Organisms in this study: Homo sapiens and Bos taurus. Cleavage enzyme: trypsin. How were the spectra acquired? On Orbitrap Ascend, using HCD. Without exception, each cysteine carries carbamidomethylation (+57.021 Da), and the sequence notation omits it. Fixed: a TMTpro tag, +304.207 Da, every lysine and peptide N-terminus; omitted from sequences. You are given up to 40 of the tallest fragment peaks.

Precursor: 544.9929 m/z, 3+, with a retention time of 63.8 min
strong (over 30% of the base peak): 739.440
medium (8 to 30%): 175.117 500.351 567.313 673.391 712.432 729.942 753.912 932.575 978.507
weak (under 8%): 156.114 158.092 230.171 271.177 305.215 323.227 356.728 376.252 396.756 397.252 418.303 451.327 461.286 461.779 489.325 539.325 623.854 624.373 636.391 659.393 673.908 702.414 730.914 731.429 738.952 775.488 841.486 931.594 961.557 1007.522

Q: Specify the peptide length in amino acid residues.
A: The peptide has 11 residues.

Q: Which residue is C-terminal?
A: Arginine, written R.

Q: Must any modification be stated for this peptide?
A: Yes, it has deamidation on Q5.

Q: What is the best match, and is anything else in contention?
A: ALFRQ(deam)PDLVLR
Confidence: 0.99
Runners-up: nothing close

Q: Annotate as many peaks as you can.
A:
- 158.092: y1-NH3
- 175.117: y1
- 271.177: y2-NH3
- 305.215: tag ion
- 356.728: y6^2
- 376.252: b1
- 396.756: b4^2
- 461.286: b5^2
- 500.351: y4
- 539.325: precursor-NH3^3
- 567.313: b7^2
- 623.854: b8^2
- 673.391: b9^2
- 712.432: y6
- 729.942: b10^2
- 775.488: b4-NH3
- 841.486: y7

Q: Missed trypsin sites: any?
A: Cleavage did not occur after R4; the total is 1.